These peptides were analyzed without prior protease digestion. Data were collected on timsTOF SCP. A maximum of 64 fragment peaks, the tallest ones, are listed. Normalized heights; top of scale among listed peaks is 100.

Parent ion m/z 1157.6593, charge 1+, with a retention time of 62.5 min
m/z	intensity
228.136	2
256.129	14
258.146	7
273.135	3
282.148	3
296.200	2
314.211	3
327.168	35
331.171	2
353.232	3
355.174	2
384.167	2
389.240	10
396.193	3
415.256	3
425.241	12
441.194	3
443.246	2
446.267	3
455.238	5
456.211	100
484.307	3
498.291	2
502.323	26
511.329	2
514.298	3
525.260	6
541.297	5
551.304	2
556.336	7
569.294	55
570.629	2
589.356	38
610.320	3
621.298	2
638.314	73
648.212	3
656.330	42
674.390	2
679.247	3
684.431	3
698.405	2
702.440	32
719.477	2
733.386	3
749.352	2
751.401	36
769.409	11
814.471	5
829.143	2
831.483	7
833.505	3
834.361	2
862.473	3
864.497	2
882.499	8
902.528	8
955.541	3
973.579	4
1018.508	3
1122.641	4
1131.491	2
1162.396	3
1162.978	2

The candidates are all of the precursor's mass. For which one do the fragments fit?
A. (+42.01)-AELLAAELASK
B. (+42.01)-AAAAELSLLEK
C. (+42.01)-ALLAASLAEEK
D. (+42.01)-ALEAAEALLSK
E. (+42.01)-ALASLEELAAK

Best fit: B
Number of matched b and y ions: 0 for A, 13 for B, 1 for C, 0 for D and 1 for E.

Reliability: very strong, 99%
Explained peaks: 228.14 is a3, 256.13 is b3, 258.15 is y2-H2O, 296.20 is int(LSL-H2O), 314.21 is int(LSL), 327.17 is b4, 389.24 is y3, 443.25 is int(ELSL), 456.21 is b5, 484.31 is y4-H2O, 502.32 is y4, 541.30 is a6, 569.29 is b6, 589.36 is y5, 638.31 is b7-H2O, 656.33 is b7, 684.43 is y6-H2O, 702.44 is y6, 751.40 is b8-H2O, 769.41 is b8, 831.48 is y7, 864.50 is b9-H2O, 882.50 is b9, 902.53 is y8, 955.54 is y9-H2O